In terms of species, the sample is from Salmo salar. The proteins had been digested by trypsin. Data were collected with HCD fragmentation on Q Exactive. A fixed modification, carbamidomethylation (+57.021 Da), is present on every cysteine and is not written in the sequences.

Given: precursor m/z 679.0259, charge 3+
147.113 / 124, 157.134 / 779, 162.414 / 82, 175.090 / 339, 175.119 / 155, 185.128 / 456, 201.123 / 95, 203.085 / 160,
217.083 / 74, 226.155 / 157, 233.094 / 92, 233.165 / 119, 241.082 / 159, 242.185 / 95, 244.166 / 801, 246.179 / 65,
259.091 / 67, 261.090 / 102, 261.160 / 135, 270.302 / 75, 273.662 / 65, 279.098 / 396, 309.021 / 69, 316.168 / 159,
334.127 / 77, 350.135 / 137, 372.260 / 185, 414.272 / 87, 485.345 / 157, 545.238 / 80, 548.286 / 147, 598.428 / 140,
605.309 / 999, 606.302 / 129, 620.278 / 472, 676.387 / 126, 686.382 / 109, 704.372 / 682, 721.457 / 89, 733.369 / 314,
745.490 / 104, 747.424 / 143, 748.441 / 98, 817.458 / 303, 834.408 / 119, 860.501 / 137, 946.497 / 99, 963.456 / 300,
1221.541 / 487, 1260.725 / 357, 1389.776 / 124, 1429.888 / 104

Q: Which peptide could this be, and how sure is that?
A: ALMAMEQGEESLFIIKPK
Probability correct: 0.99
Other candidates: none close

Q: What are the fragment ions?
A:
* 244.166 = y2+
* 157.134 = a2+
* 185.128 = b2+
* 1260.725 = y11+
* 372.260 = y3+
* 316.168 = b3+
* 226.155 = y2-H2O+
* 485.345 = y4+
* 598.428 = y5+
* 147.113 = y1+
* 686.382 = y12-NH3++
* 745.490 = y6+
* 334.127 = internal MAM
Further peaks fit a co-eluting peptide: FRSNDITEEELVGLMER (3+, m/z 680.00): y1+ 175.119, y4+ 548.286, y5+ 605.309, b5+ 620.278, y6+ 704.372, y7+ 817.458, b7+ 834.408, y8+ 946.497, b8+ 963.456, b10+ 1221.541